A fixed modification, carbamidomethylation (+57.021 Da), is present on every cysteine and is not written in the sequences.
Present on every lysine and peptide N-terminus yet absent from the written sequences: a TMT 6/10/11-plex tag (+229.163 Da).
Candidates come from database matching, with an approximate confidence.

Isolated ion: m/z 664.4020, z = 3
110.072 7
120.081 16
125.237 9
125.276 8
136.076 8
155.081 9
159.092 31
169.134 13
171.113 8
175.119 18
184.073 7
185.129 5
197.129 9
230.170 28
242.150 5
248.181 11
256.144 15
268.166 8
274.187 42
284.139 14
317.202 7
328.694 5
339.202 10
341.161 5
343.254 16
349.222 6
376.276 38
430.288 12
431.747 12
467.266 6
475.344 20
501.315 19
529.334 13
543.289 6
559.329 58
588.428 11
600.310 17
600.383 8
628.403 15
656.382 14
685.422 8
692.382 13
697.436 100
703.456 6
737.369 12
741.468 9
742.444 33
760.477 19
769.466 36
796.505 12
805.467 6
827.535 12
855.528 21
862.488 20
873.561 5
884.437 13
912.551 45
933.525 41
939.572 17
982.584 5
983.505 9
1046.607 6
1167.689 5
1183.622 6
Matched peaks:
159.092 imm W
175.119 y1
230.170 tag ion
242.150 VAA internal
268.166 LGP internal
339.202 PVAA internal
341.161 GPW internal
343.254 b1
349.222 y7++
501.315 y5
529.334 b2
600.383 y6
628.403 b3
685.422 b4
697.436 y7
742.444 b5
796.505 y8
827.535 a6
855.528 b6
912.551 b7
982.584 y9
Candidates:
1. LWVGGLGPWVPVAALAR - 90%
PTMs: only the fixed ones
Elemental formula: C94[13C]4H152N23[15N]O20
Theoretical neutral mass: 1990.1719 Da
Precursor error: +6.1 ppm
Matched intensity: 41%
Source protein: RNA-binding protein 15 (A0A8C5FDN4)
Measured neutral mass: 1990.184 Da
Stretches of unproven order: A13-A16
Probable second peptide in the scan: SLEPLLGLAWCSLVFHGPGDVR (4+, m/z 663.86): y2 274.187, b2 430.288, y5 543.289, b3 559.329, y6 600.310, b4 656.382, y7 737.369, b5 769.466, y8 884.437, b7 939.572, y9 983.505, y11 1183.622

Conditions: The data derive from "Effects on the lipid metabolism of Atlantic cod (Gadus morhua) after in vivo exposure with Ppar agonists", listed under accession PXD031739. organism=Gadus morhua. The sample: material: liver. The protease here was trypsin. Instrument used: Q Exactive. Fragmentation used: HCD.